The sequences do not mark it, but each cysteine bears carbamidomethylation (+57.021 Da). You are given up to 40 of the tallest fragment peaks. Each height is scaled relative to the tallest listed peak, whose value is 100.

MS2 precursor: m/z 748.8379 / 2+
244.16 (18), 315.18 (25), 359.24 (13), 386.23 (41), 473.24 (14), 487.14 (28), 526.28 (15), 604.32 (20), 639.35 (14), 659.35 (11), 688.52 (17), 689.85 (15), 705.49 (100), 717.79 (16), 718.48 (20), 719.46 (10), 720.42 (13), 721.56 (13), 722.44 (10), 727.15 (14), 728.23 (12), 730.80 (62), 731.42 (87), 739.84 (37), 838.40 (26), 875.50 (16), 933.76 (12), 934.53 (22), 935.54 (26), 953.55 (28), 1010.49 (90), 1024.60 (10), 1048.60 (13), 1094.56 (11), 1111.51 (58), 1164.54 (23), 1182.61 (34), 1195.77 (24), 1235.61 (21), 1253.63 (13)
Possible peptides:
1. [Carbamyl]-GTIATGDSFMNDPK [strong, 85%]
2. another sequence or form [very weak, 15%]
Modifications: carbamylation on the N-terminus
Formula: C62H97N17O24S
Theoretical neutral mass: 1495.6613 Da
Bond coverage: 9 of 13
Measured neutral mass: 1495.661 Da
Residues whose order the peaks leave open: G1-I3, S8-F9, P13-K14
Peak labels: 1010.49: y9, 1111.51: y10, 386.23: b4, 739.84: prec-H2O(2+), 1182.61: y11, 953.55: y8, 487.14: b5, 838.40: y7, 315.18: b3, 1164.54: y11-H2O, 1235.61: b12-H2O, 604.32: y5, 244.16: y2, 875.50: b9-H2O, 526.28: b6-H2O, 689.85: y13-H2O(2+), 639.35: y12-H2O(2+), 473.24: y4, 359.24: y3, 1253.63: b12, 1094.56: y10-NH3, 659.35: b7, 1024.60: b10

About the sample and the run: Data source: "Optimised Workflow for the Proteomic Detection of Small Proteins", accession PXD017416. The origin of the sample is Bacillus subtilis subsp. subtilis str. 168. The sample: strain: 168 trp+; material: cells; extract: Lys-C digest; method: LTQ Orbitrap Elite, CID. The peptide ions were fragmented by CID. Low-resolution MS/MS; allow 0.5 m/z on fragment masses.